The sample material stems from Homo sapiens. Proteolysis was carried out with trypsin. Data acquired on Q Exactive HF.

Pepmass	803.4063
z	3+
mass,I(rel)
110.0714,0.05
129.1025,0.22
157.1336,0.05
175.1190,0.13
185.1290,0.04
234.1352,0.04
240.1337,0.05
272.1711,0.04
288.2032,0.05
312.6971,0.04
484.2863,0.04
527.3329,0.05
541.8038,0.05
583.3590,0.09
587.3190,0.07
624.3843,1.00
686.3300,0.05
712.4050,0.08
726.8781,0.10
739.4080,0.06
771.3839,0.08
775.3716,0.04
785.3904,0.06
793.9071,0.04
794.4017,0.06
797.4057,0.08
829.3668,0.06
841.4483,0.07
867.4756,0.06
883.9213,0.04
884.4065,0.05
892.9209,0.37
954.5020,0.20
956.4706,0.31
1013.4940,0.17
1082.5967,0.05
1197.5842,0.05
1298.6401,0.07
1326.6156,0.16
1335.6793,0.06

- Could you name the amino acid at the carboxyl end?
  Arginine, R.

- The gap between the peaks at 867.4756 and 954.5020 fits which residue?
  Peak-to-peak difference 87.0264; matches serine (S), residue mass 87.0320.

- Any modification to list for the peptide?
  Negative.

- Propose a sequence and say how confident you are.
  RVEVVEEDGPSEKSQDPPALAR, probability 99%

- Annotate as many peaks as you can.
  157.1336 = internal-AL-CO; 175.1190 = y1; 185.1290 = internal-AL; 234.1352 = b4-NH3++; 312.6971 = y6++; 484.2863 = b4; 527.3329 = y5; 541.8038 = y10++; 583.3590 = b5; 624.3843 = y6; 712.4050 = b6; 726.8781 = y14++; 739.4080 = y7; 771.3839 = b14++; 797.4057 = precursor-H2O+++; 841.4483 = b7; 867.4756 = y8; 883.9213 = b16-H2O++; 884.4065 = b16-NH3++; 892.9209 = b16++; 954.5020 = y9; 956.4706 = b8; 1013.4940 = b9; 1082.5967 = y10; 1197.5842 = b11; 1326.6156 = b12

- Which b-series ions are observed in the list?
  b4, b5, b6, b7, b8, b9, b11, b12, b14 and b16.

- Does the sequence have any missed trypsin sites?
  Missed cleavages: 2; C-terminal to R1 and K13.

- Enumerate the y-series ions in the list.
  y1, y5, y6, y7, y8, y9, y10 and y14.

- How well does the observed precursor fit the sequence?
  The calculated value is m/z 803.4066, and the resulting error is -0.4 ppm.